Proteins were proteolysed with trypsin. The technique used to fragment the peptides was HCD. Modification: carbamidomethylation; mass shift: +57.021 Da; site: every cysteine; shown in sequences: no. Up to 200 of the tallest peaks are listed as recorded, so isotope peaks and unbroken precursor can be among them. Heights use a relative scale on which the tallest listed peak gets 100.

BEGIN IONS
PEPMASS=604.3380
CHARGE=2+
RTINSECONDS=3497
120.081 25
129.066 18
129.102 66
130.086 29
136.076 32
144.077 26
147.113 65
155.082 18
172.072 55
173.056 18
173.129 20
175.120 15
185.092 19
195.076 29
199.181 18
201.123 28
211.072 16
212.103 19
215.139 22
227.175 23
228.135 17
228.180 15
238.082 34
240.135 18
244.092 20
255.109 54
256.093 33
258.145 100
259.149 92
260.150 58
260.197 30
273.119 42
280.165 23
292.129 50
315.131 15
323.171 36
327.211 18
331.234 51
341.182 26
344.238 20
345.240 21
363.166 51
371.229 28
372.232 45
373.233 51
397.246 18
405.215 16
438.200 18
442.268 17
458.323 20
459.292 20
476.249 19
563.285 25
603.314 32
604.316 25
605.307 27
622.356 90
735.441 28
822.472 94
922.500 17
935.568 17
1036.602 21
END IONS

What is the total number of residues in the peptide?
It contains 10 residues.

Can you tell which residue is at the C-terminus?
K = lysine.

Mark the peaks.
147.11 (y1); 260.20 (y2); 331.23 (y3); 459.29 (y4); 622.36 (y5); 735.44 (y6); 822.47 (y7); 1036.60 (y9); 172.07 (b1); 273.12 (b2); 129.10 (y1-H2O); 130.09 (y1-NH3); 442.27 (y4-NH3); 255.11 (b2-H2O); 256.09 (b2-NH3); 144.08 (a1); 363.17 (internal-YQA); 405.22 (internal-IYQ); 476.25 (internal-IYQA); 136.08 (Imm-Y)

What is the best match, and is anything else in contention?
(+43.01)-QTLSIYQALK
Estimated probability: 0.99
Lower-ranked matches: none

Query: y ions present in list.
y1, y2, y3, y4, y5, y6, y7 and y9.

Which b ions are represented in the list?
b1 and b2.